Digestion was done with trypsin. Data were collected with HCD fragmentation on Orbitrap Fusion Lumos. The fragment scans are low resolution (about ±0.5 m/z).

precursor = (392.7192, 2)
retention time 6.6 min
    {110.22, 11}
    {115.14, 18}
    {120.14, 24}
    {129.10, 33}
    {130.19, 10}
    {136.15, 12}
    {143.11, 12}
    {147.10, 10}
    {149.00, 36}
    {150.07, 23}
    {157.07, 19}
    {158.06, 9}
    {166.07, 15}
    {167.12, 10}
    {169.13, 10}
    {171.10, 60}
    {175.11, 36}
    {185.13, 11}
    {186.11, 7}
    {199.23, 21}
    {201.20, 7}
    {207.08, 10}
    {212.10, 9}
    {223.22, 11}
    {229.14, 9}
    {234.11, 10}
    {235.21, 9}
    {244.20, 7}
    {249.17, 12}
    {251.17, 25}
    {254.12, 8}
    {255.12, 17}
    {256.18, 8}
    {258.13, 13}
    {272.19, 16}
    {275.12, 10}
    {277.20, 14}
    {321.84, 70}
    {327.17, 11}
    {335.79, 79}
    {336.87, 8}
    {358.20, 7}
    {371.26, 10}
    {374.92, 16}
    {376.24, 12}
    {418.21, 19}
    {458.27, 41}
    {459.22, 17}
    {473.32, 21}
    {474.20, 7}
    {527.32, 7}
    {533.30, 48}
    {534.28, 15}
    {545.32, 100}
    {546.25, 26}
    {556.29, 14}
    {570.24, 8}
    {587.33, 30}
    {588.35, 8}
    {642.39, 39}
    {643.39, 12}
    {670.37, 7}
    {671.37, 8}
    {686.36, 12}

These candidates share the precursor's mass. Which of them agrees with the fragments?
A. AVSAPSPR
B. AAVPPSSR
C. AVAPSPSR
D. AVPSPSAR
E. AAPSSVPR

AAPSSVPR, labeled E. Series b and y, matched ions: 5 for A, 6 for B, 4 for C, 2 for D and 9 for E.

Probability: 99%
Peaks accounted for: 115.14 [a2], 143.11 [b2], 175.11 [y1], 212.10 [a3], 254.12 [y2-18], 255.12 [y2-17], 272.19 [y2], 321.84 [y6^2+], 327.17 [b4], 371.26 [y3], 458.27 [y4], 459.22 [y4 13C], 527.32 [y5-18], 545.32 [y5], 546.25 [y5 13C], 642.39 [y6], 643.39 [y6 13C]